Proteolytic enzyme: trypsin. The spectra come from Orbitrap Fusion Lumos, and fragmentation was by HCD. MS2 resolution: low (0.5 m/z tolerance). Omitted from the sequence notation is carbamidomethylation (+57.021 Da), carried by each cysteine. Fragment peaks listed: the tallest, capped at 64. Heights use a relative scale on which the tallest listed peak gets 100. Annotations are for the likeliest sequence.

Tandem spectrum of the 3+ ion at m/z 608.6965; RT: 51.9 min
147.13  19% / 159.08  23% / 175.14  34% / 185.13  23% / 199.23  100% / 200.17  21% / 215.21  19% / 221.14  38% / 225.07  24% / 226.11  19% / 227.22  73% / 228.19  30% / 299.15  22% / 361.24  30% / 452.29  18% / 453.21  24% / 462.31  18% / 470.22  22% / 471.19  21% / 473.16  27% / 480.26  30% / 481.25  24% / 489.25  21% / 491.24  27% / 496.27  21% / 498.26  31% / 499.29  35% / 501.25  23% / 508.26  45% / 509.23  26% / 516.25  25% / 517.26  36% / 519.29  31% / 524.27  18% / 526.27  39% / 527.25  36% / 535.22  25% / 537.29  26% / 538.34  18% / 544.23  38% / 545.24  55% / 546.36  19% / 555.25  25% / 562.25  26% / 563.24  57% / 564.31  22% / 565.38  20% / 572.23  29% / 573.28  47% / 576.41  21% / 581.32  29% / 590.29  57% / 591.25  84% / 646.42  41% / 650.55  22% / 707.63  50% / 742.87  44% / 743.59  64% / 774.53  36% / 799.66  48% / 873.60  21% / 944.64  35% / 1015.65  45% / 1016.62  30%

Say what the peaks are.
{"y1": 175.14, "y3": 361.24, "y6": 646.42, "y7": 774.53, "y8": 873.60, "y9": 944.64, "y9^2+": 473.16, "y10": 1015.65, "y10^2+": 508.26, "y13^2+": 650.55, "y14^2+": 707.63, "y15^2+": 742.87, "y16^2+": 799.66, "b2": 227.22, "b11^2+": 526.27, "b12^2+": 590.29, "a2": 199.23, "y10 iso1": 1016.62}

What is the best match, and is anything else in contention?
LLIANNGLAAVKGIDSVR
P(correct): 99%

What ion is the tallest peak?
Assignment for m/z 199.23: a2, i.e. the first 2 residues (LL), charge 1+, minus CO.

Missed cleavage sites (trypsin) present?
Yes, 1: after K12.